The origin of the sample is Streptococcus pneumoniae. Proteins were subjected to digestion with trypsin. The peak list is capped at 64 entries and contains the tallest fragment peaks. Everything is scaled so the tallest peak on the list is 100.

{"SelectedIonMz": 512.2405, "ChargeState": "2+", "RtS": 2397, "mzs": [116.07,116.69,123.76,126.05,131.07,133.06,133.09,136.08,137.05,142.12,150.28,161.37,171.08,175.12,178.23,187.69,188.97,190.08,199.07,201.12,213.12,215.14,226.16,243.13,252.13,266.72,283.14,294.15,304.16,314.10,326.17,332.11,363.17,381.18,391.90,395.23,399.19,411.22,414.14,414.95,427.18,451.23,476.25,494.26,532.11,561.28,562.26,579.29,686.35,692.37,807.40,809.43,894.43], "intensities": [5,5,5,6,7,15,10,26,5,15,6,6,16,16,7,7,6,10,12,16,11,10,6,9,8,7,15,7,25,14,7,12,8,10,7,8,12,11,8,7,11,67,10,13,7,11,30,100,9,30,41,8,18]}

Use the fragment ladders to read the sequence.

For precursor m/z 512.2405 and charge 2+: neutral mass 1022.466 Da.

The y series goes from the C-terminus, and its starting value is water plus a proton (19.018):
y1 175.12: +156.10 = R
y2 304.16: +129.04 = E
y3 451.23: +147.07 = F
y4 579.29: +128.06 = Q
y5 692.37: +113.08 = L/I
y6 807.40: +115.03 = D
y7 894.43: +87.03 = S
Last y -> MH+ (whole peptide): 129.04 = E

The spectrum is assigned to ESDLQFER, calculated mass 1022.467 Da. Note that the steps do not separate L from I.

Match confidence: 99%
Assigned peaks:
175.12 → y1
304.16 → y2
451.23 → y3
579.29 → y4
692.37 → y5
807.40 → y6
894.43 → y7
332.11 → b3
561.28 → y4-H2O
562.26 → y4-NH3
199.07 → b2-H2O
314.10 → b3-H2O
427.18 → b4-H2O